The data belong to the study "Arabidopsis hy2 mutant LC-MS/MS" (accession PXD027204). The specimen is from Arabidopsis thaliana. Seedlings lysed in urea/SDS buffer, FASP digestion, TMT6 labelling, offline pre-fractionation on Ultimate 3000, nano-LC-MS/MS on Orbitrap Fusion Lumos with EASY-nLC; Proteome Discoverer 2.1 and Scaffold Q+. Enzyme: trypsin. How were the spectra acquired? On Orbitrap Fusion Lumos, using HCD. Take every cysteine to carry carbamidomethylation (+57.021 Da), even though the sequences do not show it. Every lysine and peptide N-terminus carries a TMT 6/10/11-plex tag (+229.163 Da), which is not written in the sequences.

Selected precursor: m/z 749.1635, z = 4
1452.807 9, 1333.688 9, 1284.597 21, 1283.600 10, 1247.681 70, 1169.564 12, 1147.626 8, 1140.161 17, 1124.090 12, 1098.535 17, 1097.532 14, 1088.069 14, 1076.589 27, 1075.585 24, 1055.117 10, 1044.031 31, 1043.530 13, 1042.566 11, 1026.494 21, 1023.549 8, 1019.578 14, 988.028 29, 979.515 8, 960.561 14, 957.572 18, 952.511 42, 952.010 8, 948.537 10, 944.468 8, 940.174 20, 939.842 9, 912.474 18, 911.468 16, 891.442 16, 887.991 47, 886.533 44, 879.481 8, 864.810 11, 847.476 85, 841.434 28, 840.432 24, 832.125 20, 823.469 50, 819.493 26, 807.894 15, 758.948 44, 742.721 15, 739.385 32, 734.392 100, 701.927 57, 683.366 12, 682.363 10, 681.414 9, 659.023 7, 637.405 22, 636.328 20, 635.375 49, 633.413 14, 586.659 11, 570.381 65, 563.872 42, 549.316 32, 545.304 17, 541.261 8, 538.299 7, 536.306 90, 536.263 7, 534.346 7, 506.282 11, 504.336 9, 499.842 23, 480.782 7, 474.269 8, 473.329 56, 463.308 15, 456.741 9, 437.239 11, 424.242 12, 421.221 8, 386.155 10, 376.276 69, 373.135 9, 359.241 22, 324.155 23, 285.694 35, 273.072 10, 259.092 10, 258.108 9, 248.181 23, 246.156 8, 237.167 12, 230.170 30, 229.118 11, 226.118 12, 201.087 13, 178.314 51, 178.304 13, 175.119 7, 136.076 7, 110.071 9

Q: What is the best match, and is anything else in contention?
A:
* KQALVQFENEEEAAEALVCK: 0.99

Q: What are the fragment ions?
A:
mz,ion
230.170,intact tag
373.135,internal ENE
376.276,y1
499.842,b5++
536.306,y2
563.872,b6++
635.375,y3
637.405,b7++
701.927,b8++
758.948,b9++
819.493,y5
823.469,b10++
879.481,b11-NH3++
887.991,b11++
948.537,y6
952.511,b12++
979.515,b13-NH3++
988.028,b13++
1019.578,y7
1023.549,b14++
1088.069,b15++
Apparently also in the isolation window: EFLDLIDAADATGHADIAR, charge 3, m/z 748.39; its peaks: y1 175.119, y2 246.156, y3 359.241, y4 474.269, b2 506.282, y5 545.304, y6 682.363, b4 734.392, y7 739.385, y8 840.432, b5 847.476, y9 911.468, b6 960.561, y10 1026.494, b7 1075.585, y11 1097.532, y13 1283.600